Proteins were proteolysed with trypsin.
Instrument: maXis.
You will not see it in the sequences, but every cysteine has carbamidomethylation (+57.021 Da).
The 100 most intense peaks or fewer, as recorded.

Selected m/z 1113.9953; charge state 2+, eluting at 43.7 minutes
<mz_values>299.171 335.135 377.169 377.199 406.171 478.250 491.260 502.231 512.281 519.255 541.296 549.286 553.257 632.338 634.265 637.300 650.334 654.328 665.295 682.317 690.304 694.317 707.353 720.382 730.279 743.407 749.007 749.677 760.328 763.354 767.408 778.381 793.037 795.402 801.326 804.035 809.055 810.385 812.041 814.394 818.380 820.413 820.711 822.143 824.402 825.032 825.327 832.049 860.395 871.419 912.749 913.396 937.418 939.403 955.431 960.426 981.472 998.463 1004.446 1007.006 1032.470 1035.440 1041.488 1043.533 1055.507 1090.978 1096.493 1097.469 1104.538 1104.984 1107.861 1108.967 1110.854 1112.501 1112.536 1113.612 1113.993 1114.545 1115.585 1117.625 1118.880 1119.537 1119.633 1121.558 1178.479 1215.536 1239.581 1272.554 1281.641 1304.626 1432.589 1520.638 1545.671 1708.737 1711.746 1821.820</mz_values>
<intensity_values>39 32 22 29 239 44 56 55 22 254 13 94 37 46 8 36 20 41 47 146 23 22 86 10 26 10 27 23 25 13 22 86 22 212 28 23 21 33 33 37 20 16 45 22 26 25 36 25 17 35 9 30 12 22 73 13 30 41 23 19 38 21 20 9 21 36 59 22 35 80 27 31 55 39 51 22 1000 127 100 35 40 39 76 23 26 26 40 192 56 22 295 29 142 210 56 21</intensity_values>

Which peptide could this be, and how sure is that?
GYNAIYICGTDEYGTATETK
Estimated confidence: 0.99
Other candidates: -

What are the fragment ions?
299.17: int(NAI)
335.14: b3
377.20: y3
406.17: b4
478.25: y4
491.26: a5
502.23: b5-NH3
519.26: b5
549.29: y5
650.33: y6
654.33: a6
665.30: b6-NH3
682.32: b6
707.35: y7
767.41: a7
778.38: b7-NH3
795.40: b7
937.42: b8-H2O
955.43: b8
1097.47: y10-NH3
1104.98: prec-H2O++
1113.99: prec++
1215.54: y11
1272.55: y12
1432.59: y13
1520.64: b13
1545.67: y14
1708.74: y15
1821.82: y16

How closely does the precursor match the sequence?
The m/z calculates to 1113.9966, so the error is -1.2 ppm.

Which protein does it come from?
Methionine--tRNA ligase, cytoplasmic (At4g13780, Q9SVN5), residues 55 to 74; number of other genes with the same peptide: 4.

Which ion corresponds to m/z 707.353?
The peak at m/z 707.353 belongs to y7, i.e. the last 7 residues (GTATETK), charge 1+.

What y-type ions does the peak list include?
y3, y4, y5, y6, y7, y11, y12, y13, y14, y15 and y16.